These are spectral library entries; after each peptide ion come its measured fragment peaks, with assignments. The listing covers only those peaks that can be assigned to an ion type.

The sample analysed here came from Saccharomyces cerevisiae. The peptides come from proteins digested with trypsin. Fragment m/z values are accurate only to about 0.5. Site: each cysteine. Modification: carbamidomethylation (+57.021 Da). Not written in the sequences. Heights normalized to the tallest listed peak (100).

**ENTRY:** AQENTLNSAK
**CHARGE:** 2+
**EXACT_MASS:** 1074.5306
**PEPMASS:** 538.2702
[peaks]
* 305.22 -> 6 y3
* 329.19 -> 9 b3
* 402.24 -> 6 y4-NH3
* 419.26 -> 41 y4
* 502.79 -> 38 y9++
* 515.32 -> 5 y5-NH3
* 532.34 -> 34 y5
* 615.38 -> 10 y6-H2O
* 633.40 -> 16 y6
* 639.34 -> 5 b6-H2O
* 640.35 -> 6 b6-NH3
* 730.40 -> 9 y7-NH3
* 747.43 -> 30 y7
* 858.47 -> 19 b8
* 876.47 -> 100 y8
* 877.48 -> 51 y8 isotope
* 987.51 -> 21 y9-NH3
* 988.52 -> 13 y9-NH3 isotope
END
Estimated probability: 0.99

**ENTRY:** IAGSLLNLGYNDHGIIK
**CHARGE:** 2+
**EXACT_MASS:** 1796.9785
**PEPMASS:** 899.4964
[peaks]
* 311.22 -> 16 b4-H2O
* 329.22 -> 54 b4
* 414.31 -> 72 a5
* 424.30 -> 40 b5-H2O
* 430.34 -> 22 y4
* 442.31 -> 100 b5
* 443.31 -> 17 b5 isotope
* 527.39 -> 46 a6
* 537.38 -> 29 b6-H2O
* 538.34 -> 11 b6-H2O isotope
* 549.39 -> 11 y5-H2O
* 555.39 -> 37 b6
* 556.35 -> 17 b6 isotope
* 567.40 -> 40 y5
* 568.37 -> 12 y5 isotope
* 641.43 -> 16 a7
* 652.40 -> 33 b7-NH3
* 669.43 -> 35 b7
* 678.91 -> 12 y12++
* 682.42 -> 18 y6
* 764.50 -> 17 b8-H2O
* 782.52 -> 57 b8
* 796.46 -> 34 y7
* 807.47 -> 18 y15++
* 842.99 -> 23 y16++
* 1016.55 -> 75 y9
* 1129.65 -> 41 y10
END
Estimated probability: 0.99